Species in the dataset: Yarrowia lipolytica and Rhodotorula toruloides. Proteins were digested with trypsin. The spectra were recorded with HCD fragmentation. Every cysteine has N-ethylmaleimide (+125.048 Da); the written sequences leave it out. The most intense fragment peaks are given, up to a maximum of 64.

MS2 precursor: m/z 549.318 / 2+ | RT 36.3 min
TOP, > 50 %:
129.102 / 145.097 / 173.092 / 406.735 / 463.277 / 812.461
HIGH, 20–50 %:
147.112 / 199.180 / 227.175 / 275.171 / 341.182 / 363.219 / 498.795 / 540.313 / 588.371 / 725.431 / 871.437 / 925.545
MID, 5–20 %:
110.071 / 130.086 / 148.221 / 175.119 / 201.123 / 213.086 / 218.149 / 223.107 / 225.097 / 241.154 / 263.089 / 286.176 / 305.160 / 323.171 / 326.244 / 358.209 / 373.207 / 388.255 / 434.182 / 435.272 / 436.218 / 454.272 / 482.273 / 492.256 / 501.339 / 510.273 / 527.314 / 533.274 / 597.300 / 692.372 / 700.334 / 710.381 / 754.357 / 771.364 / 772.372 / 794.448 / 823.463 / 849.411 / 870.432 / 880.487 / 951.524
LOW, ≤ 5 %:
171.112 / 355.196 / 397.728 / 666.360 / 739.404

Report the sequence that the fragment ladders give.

With a charge of 2+, the precursor at m/z 549.318 amounts to 1096.621 Da as a neutral molecule.

Reading the y ions from the C-terminus, with water plus a proton (19.018) as the start:
y1 147.112: +128.094 = K
y2 218.149: +71.037 = A
y3 275.171: +57.022 = G
y4 388.255: +113.084 = L/I
y5 501.339: +113.084 = L/I
y6 588.371: +87.032 = S
y7 725.431: +137.060 = H
y8 812.461: +87.030 = S
y9 925.545: +113.084 = L/I
Subtracting the last y ion from MH+: 172.08 = a gap that may be A + T (this step gives no order)

Reading from the N-terminal end, the b series starts at a proton (1.007):
b2 173.092: +172.085 = a gap that may be A + T (this step gives no order)
b3 286.176: +113.084 = L/I
b4 373.207: +87.031 = S
b6 597.300: +224.093 = a gap that may be H + S (this step gives no order)
b7 710.381: +113.081 = L/I
b8 823.463: +113.082 = L/I
b9 880.487: +57.024 = G
b10 951.524: +71.037 = A
MH+ less water exceeds the last b ion by 128.09, corresponding to K

From these steps alone: [172.085 Da]LSHSLLGAK. Leu and Ile weigh the same, so both are written L.

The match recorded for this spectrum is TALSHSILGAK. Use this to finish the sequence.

- TA: calculated 172.085, observed 172.085
Whole peptide: calculated 1096.624 Da, measured 1096.621.

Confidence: confident, 99%
Annotation:
m/z 110.071: immonium H
m/z 129.102: y_1-H2O
m/z 130.086: y_1-NH3
m/z 145.097: a_2
m/z 147.112: y_1
m/z 171.112: int. LG
m/z 173.092: b_2
m/z 199.180: int. IL-CO
m/z 201.123: y_2-NH3
m/z 218.149: y_2
m/z 225.097: int. SH
m/z 227.175: int. IL
m/z 275.171: y_3
m/z 286.176: b_3
m/z 355.196: b_4-H2O
m/z 363.219: y_7++
m/z 373.207: b_4
m/z 388.255: y_4
m/z 397.728: y_8-H2O++
m/z 406.735: y_8++
m/z 454.272: y_9-H2O++
m/z 463.277: y_9++
m/z 492.256: b_5-H2O
m/z 498.795: y_10++
m/z 501.339: y_5
m/z 540.313: p-H2O++
m/z 588.371: y_6
m/z 597.300: b_6
m/z 692.372: b_7-H2O
m/z 710.381: b_7
m/z 725.431: y_7
m/z 794.448: y_8-H2O
m/z 812.461: y_8
m/z 823.463: b_8
m/z 880.487: b_9
m/z 925.545: y_9
m/z 951.524: b_10